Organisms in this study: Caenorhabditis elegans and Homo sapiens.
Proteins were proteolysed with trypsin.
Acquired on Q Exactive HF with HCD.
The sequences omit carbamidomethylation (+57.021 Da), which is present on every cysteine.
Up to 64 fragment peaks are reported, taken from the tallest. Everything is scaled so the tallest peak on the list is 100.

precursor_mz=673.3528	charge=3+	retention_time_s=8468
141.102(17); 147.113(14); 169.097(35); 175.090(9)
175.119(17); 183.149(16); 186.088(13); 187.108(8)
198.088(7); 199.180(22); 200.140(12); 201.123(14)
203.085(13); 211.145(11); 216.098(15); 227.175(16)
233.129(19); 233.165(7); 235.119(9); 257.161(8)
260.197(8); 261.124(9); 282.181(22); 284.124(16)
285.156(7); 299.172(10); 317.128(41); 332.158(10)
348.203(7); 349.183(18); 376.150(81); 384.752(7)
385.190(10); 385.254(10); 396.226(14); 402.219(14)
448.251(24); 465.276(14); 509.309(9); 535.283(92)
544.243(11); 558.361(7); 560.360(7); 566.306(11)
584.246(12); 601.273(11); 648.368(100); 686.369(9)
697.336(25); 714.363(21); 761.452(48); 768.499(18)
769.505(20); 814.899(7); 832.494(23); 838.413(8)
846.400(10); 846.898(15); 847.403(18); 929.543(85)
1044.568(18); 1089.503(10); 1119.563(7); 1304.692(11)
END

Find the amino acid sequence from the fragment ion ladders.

Precursor m/z 673.3528, charge 3+, neutral mass 2017.037 Da.

The y series is read from the C-terminus and starts from water plus a proton (19.018):
y1 175.119: +156.101 = R
y3 349.183: +174.064 = a mass that would fit S + S
y4 448.251: +99.068 = V
y5 535.283: +87.032 = S
y6 648.368: +113.085 = L/I
y7 761.452: +113.084 = L/I
y8 832.494: +71.042 = A
y9 929.543: +97.049 = P
y10 1044.568: +115.025 = D
y12 1304.692: +260.124 = perhaps L/I + M(+15.99), or P + Y (order unknown)
Step from the final y ion to the whole peptide (MH+): 713.35 = a gap that this step does not resolve

Starting from a proton (1.007), the b series reads from the N-terminus:
b2 203.085: +202.078 = perhaps A + M, or D + S, or T + T (order unknown)
b3 317.128: +114.043 = N
b(n) 601.273: +284.145 = perhaps F + H, or Q + R (order unknown)
b(n) 714.363: +113.090 = L/I
b(n) 1089.503: +375.140 = a gap that this step does not resolve

So far the sequence reads [202.078]N[284.145]L[260.124]DPALLSV[174.064]R, with masses in place of the unread parts. Leu and Ile weigh the same, so both are written L.

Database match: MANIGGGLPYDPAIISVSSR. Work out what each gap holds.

202.078 = MA (calculated 202.078)
284.145 = IGGG (calculated 284.148)
260.124 = PY (calculated 260.116)
174.064 = SS (calculated 174.064)
The peptide's calculated mass is 2017.030 Da.

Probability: 99%
Explained peaks: y1 = 175.119; y3 = 349.183; y4 = 448.251; y5 = 535.283; y6 = 648.368; y7 = 761.452; y8 = 832.494; y9 = 929.543; y9^2 = 465.276; y10 = 1044.568; y12 = 1304.692; b2 = 203.085; b3 = 317.128; b7 = 601.273; b8 = 714.363; b11 = 1089.503; y3-NH3 = 332.158; b7-NH3 = 584.246; b8-NH3 = 697.336; a2 = 175.090; a8 = 686.369; internal PA-CO = 141.102; internal PA = 169.097; internal LP-CO = 183.149; internal AN = 186.088; internal SV = 187.108; internal II-CO = 199.180; internal IS = 201.123; internal LP = 211.145; internal II = 227.175; internal PY-CO = 233.129; internal PY = 261.124; internal PAI = 282.181; internal DPA = 284.124; internal NIG = 285.156; internal ANI = 299.172; internal PYD = 376.150; internal PYDPA = 544.243